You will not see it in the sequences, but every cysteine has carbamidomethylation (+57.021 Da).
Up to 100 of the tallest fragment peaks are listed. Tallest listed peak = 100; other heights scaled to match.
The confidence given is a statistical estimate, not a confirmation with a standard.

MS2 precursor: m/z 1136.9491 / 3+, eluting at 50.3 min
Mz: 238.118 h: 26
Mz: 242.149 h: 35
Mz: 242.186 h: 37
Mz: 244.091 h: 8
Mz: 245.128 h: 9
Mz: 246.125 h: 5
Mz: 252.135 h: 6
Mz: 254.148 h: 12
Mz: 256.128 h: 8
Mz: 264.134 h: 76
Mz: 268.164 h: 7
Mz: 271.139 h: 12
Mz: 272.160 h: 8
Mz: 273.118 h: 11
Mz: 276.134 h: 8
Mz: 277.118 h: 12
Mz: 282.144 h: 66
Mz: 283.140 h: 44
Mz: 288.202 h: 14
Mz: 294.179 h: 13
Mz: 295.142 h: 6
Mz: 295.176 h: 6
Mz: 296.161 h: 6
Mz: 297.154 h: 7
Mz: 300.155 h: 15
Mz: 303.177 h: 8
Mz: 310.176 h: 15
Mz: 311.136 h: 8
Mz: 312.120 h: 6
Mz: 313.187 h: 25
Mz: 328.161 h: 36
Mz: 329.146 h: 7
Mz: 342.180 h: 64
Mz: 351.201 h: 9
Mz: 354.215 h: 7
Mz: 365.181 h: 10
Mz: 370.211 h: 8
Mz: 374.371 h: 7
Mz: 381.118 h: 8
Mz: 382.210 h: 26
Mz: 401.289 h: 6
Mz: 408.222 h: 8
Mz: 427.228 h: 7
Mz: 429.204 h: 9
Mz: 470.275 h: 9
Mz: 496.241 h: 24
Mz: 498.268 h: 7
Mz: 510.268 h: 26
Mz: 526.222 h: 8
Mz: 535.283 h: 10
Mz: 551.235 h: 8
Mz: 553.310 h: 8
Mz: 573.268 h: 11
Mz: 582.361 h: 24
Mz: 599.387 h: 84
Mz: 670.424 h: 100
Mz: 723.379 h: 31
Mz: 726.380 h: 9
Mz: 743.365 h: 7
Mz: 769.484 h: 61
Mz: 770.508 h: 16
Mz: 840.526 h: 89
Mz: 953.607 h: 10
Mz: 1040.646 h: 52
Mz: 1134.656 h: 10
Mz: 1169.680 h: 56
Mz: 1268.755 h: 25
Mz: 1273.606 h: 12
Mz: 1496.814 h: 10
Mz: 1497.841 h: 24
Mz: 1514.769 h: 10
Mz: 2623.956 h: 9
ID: LKPPFPANVGLYGCPTTVNNVESIAVAPTILR, 90%
Formula: C155H250N40O44S | Calculated monoisotopic mass: 3407.8275 Da | Precursor mass error: -0.6 ppm | Intensity explained: 65% | Bonds covered: 14 of 31 | From protein: NADH-quinone oxidoreductase subunit F (nuoF, A0ABX6EIA7) | Position in protein: 192-223 | Observed mass: 3407.825 Da
Matched peaks: internal AVA = 242.149, b2 = 242.186, internal SIA-18 = 254.148, internal VAP = 268.164, internal NVG = 271.139, internal SIA = 272.160, internal PTT-18 = 282.144, internal PAN = 283.140, y2 = 288.202, internal PTT = 300.155, internal VNN = 328.161, internal PPF = 342.180, internal PANV = 382.210, y3 = 401.289, internal VNNV = 427.228, internal TVNN = 429.204, internal KPPF = 470.275, internal PPFPA = 510.268, y5-17 = 582.361, y5 = 599.387, y6 = 670.424, y7 = 769.484, y8 = 840.526, y9 = 953.607, y10 = 1040.646, b11 = 1134.656, y11 = 1169.680, y12 = 1268.755, y14 = 1496.814, b14 = 1514.769

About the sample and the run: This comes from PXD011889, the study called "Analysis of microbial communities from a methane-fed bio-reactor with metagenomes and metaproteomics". The sample: organism: bioreactor microbial community (Methylocystis, Pseudoxanthomonas, Meiothermus); treatment: methane with selenate as electron acceptor. The peptides result from digestion with trypsin. Spectra from Q Exactive Plus, fragmentation method HCD.